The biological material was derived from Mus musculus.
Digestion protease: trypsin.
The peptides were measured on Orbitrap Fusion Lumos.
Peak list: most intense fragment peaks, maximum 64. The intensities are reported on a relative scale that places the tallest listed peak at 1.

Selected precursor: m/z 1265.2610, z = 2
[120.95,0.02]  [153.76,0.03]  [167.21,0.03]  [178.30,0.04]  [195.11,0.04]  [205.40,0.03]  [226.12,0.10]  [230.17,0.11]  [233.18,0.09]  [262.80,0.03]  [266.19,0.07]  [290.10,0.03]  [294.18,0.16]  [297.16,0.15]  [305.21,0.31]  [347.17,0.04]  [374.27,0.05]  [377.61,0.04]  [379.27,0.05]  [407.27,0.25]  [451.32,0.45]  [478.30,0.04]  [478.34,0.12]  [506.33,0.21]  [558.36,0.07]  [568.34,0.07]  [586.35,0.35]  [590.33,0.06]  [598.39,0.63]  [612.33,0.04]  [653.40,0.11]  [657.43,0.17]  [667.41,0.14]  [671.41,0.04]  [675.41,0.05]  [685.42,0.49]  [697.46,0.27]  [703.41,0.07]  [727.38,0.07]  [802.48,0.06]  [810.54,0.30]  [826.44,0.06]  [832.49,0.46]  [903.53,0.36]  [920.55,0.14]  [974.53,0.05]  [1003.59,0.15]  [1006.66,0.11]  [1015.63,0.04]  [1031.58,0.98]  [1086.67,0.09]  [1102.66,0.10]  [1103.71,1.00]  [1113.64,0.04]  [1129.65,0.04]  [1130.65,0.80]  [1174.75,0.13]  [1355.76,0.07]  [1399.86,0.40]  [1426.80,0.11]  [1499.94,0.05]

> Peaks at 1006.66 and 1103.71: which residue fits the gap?
The gap amounts to 97.05; the matching residue is proline (P) at residue mass 97.05.

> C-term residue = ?
Lysine, written K.

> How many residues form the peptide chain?
18 residues.

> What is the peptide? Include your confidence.
(tmtpro)-PPSVFAQVPQAPPVLVFK(tmtpro) (prob. 0.99)

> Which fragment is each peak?
195.11 (int(PP)), 226.12 (int(PQ)), 294.18 (int(PPV)), 297.16 (int(PQA)), 305.21 (intact tag), 347.17 (int(FAQ)), 374.27 (a1+), 407.27 (int(PPVL)), 451.32 (y1+), 506.33 (int(PPVLV)), 558.36 (a3+), 568.34 (b3-H2O+), 586.35 (b3+), 590.33 (int(PQAPPV)), 598.39 (y2+), 653.40 (int(PPVLVF)), 657.43 (a4+), 667.41 (b4-H2O+), 685.42 (b4+), 697.46 (y3+), 810.54 (y4+), 832.49 (b5+), 903.53 (b6+), 1003.59 (a7+), 1006.66 (y6+), 1031.58 (b7+), 1102.66 (a8+), 1103.71 (y7+), 1130.65 (b8+), 1174.75 (y8+), 1355.76 (b10+), 1399.86 (y10+), 1426.80 (b11+)